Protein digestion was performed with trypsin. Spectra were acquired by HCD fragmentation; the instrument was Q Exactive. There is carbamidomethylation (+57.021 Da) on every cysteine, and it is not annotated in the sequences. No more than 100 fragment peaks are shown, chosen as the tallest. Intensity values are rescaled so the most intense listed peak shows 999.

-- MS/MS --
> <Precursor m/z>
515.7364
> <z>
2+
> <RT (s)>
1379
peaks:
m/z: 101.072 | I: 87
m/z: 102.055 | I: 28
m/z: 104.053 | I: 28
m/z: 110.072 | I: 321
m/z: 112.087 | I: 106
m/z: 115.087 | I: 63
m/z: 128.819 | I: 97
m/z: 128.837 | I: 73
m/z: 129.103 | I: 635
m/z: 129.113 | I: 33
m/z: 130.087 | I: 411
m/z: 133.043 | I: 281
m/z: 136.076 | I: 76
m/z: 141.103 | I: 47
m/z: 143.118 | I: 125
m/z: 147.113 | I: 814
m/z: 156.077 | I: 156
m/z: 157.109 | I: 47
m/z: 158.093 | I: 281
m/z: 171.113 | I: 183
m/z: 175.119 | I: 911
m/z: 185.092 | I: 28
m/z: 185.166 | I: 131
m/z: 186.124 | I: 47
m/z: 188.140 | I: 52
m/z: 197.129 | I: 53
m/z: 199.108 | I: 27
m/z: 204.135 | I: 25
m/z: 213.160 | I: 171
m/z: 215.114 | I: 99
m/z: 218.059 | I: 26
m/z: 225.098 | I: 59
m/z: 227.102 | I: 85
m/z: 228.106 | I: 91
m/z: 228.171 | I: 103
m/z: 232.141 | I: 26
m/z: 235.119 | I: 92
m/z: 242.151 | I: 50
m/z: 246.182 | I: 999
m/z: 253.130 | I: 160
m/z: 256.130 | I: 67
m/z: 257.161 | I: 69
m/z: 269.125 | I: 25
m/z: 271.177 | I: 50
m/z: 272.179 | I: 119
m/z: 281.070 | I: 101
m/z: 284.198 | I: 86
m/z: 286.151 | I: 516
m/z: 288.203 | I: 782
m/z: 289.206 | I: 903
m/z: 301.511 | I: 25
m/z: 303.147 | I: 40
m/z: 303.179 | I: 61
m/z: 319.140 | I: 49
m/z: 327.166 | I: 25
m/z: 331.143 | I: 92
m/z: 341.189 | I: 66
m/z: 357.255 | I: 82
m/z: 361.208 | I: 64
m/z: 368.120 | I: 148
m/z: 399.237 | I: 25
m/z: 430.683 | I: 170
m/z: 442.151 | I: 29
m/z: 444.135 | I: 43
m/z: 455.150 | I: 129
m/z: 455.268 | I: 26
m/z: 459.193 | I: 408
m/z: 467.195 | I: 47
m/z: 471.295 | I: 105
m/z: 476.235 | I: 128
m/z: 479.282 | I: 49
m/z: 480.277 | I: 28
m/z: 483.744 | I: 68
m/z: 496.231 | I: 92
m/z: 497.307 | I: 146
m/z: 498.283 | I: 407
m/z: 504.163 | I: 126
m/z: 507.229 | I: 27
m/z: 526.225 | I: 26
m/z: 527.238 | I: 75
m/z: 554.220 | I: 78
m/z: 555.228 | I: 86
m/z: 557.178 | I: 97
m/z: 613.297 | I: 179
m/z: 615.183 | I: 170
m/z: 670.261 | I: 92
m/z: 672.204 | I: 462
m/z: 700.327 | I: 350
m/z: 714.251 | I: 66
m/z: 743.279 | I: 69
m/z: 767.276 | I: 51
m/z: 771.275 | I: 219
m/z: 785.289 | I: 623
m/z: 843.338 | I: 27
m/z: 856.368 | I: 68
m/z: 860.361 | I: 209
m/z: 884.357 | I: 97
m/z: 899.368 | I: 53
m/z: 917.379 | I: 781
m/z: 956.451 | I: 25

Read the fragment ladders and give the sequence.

For the precursor at m/z 515.7364 in charge state 2+, the neutral mass is 1029.458 Da.

y series, read from the C-terminus, starting from water plus a proton (19.018):
y1 147.113: +128.095 = K
y2 246.182: +99.069 = V
y3 361.208: +115.026 = D
y4 476.235: +115.027 = D
y5 613.297: +137.062 = H
y6 700.327: +87.030 = S
y7 860.361: +160.034 = C(+57.02)
y8 917.379: +57.018 = G
Last y ion to whole peptide (MH+): 113.09 = L/I

We read the b series from the N-terminus, starting from a proton (1.007):
b2 171.113: +170.106 = a gap that may be A + V, or G + L/I (this step gives no order)
b3 331.143: +160.030 = C(+57.02)
b? 670.261: +339.118 = a stretch of undetermined residues
b? 785.289: +115.028 = D
b? 884.357: +99.068 = V
The whole peptide (MH+ - H2O) lies 128.10 above the last b ion, matching K

Peptide matched to the spectrum: IGCSHDDVK, computed mass 1029.455 Da. Telling L from I takes more than these masses.

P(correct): 99%
Interpreted peaks:
246.182  y2
147.113  y1
917.379  y8
129.103  y1-H2O
785.289  b7
130.087  y1-NH3
459.193  y8++
700.327  y6
110.072  Imm-H
133.043  Imm-C(cam)
860.361  y7
171.113  b2
613.297  y5
430.683  y7++
368.120  int HDD
455.150  int SHDD
476.235  y4
143.118  a2
228.171  y2-H2O
884.357  b8
331.143  b3
670.261  b6
856.368  a8
361.208  y3
899.368  y8-H2O
767.276  b7-H2O
303.147  a3
442.151  int GCSH
843.338  y7-NH3